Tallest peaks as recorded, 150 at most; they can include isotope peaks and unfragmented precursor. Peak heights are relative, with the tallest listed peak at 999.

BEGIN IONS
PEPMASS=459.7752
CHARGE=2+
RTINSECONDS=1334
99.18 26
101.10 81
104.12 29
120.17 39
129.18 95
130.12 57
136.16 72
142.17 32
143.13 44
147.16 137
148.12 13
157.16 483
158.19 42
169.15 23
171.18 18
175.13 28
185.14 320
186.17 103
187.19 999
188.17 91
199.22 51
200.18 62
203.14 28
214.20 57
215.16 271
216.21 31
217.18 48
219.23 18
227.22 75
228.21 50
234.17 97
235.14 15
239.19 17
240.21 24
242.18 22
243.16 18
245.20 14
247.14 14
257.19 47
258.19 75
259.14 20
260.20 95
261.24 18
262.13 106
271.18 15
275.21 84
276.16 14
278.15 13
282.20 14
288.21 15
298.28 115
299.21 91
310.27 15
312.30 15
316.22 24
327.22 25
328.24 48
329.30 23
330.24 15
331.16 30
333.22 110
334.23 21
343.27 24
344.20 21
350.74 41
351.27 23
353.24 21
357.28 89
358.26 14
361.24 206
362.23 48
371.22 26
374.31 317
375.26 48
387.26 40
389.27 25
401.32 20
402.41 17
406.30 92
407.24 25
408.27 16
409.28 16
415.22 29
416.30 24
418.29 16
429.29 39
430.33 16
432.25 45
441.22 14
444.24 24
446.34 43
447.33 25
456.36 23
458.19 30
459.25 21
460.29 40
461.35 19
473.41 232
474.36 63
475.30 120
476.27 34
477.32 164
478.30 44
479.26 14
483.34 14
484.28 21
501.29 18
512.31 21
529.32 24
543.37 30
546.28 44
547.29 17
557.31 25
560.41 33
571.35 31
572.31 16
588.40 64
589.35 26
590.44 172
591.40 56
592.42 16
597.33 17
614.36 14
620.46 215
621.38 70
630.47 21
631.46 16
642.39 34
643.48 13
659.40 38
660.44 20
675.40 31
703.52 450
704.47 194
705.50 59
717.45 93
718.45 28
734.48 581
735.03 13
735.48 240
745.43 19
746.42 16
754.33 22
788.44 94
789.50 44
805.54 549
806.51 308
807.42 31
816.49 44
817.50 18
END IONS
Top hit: IANFVNIK [firm, 99%]
Formula: C43H71N11O11
Monoisotopic mass: 917.5335 Da
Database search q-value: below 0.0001
Peak assignments: 120.17 imm(F), 129.18 y1-18, 147.16 y1, 157.16 a2, 185.14 b2, 260.20 y2, 299.21 b3, 357.28 y3-17, 358.26 y3-17 13C, 374.31 y3, 375.26 y3 13C, 429.29 b4-17, 446.34 b4, 456.36 y4-17, 473.41 y4, 474.36 y4 13C, 620.46 y5, 621.38 y5 13C, 642.39 b6-17, 643.48 b6-17 13C, 659.40 b6, 660.44 b6 13C, 717.45 y6-17, 718.45 y6-17 13C, 734.48 y6, 805.54 y7, 806.51 y7 13C

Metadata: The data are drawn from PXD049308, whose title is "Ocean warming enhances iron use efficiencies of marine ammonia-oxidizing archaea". Biological source: Nitrosopumilus maritimus SCM1. Experimental condition: strain: SCM1; material: whole cells; medium: trace metal clean medium with 1 mM ammonia. The enzyme used for digestion was trypsin. The instrument in this experiment was Orbitrap Fusion. Low-resolution MS/MS; allow 0.5 m/z on fragment masses.